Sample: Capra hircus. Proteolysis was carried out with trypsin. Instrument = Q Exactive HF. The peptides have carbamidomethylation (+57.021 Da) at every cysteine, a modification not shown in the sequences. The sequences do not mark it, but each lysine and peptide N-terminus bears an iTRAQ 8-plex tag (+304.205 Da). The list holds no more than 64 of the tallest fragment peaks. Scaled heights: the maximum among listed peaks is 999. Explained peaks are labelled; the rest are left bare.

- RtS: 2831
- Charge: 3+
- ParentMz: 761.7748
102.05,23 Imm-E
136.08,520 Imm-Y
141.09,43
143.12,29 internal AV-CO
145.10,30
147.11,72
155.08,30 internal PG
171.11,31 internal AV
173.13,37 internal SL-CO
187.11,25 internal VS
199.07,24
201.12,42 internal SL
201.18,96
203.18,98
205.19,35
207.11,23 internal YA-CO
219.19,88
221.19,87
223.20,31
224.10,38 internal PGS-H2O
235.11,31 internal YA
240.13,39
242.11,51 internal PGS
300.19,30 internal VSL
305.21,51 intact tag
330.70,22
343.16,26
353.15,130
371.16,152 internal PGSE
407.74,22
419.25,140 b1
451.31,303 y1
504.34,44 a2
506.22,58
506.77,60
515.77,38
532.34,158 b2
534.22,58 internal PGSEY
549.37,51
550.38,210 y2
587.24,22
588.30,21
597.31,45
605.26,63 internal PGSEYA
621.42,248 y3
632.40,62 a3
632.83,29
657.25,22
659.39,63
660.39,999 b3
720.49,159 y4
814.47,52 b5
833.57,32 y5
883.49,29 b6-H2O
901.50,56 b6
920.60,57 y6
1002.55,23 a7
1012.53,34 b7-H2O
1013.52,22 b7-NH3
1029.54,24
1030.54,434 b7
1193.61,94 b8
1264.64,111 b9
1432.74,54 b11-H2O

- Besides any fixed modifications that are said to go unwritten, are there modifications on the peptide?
  None to report.

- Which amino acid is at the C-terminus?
  It is lysine (K).

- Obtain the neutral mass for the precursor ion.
  2282.303 Da; that is (m/z − 1.00728) times 3.

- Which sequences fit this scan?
  NLQPGSEYAVSLVAVK
Match probability: 0.99

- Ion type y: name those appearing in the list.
  y1, y2, y3, y4, y5 and y6.

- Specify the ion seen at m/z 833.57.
  m/z 833.57 is assigned as y5, that is, the last 5 residues (LVAVK), charge 1+.

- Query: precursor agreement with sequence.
  Calculation gives m/z 761.7771, hence an error of -3.1 ppm.